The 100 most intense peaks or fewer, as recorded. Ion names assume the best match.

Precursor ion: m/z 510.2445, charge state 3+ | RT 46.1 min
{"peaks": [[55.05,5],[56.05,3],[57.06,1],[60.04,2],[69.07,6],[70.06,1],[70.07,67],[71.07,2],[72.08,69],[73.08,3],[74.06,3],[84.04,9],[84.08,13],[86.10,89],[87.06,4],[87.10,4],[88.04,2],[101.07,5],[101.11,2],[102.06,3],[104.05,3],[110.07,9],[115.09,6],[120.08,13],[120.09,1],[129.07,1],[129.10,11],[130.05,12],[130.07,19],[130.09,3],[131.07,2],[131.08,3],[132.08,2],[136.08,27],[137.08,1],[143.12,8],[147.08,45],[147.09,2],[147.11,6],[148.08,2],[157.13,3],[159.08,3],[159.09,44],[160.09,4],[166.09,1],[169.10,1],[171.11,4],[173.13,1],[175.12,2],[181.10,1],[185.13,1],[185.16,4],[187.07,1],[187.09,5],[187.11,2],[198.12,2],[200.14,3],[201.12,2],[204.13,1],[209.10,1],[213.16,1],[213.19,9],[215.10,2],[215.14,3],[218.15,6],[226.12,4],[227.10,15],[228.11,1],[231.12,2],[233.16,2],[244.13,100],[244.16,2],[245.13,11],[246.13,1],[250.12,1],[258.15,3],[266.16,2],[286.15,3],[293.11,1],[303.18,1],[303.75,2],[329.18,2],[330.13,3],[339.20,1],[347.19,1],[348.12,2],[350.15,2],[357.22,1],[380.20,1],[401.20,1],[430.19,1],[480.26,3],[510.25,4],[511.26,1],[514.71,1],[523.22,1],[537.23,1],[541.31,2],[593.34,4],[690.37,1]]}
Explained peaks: 147.08 (y1); 244.13 (y2); 357.22 (y3); 266.16 (b2); 380.20 (b3); 537.23 (b8^2); 129.07 (y1-H2O); 130.05 (y1-NH3); 226.12 (y2-H2O); 227.10 (y2-NH3); 339.20 (y3-H2O); 101.11 (a1); 185.16 (VI-CO internal); 213.16 (VI internal); 286.15 (WV internal); 350.15 (YW internal); 70.07 (immonium P); 72.08 (immonium V); 84.04 (immonium Q-NH3); 84.08 (immonium K-NH3); 86.10 (immonium L/I); 87.06 (immonium N); 88.04 (immonium D); 101.07 (immonium Q); 110.07 (immonium H); 136.08 (immonium Y); 159.09 (immonium W); 71.07 (immonium P M+1); 73.08 (immonium V M+1); 87.10 (immonium L/I M+1); 137.08 (immonium Y M+1); 148.08 (y1 M+1); 160.09 (immonium W M+1); 228.11 (y2-NH3 M+1); 245.13 (y2 M+1); 246.13 (y2 M+2)
Putative peptide: KHNDDNYWVIPQ (high, 99%)
PTMs: none
Formula: C69H97N19O21
Mass error: +0.7 ppm
Bonds covered: 6 of 11
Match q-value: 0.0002
Protein: Periplasmic component/surface antigen (NlpA) (R53137_KAKDMLNK_00008, A0ABN9YK81)
Protein positions: 261-272
Residues the ladder does not order: K1-H2, D4-W8

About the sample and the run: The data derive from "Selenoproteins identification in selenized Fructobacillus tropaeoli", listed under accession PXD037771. Species: Fructobacillus tropaeoli. Sample conditions: strain: CRL 2034; material: cell-free extract; medium: MRSf; time: 24 h growth; extract: size-exclusion chromatography selenium peak fraction, trypsin digest. The sample was digested using trypsin. Acquisition: HCD on Q Exactive HF.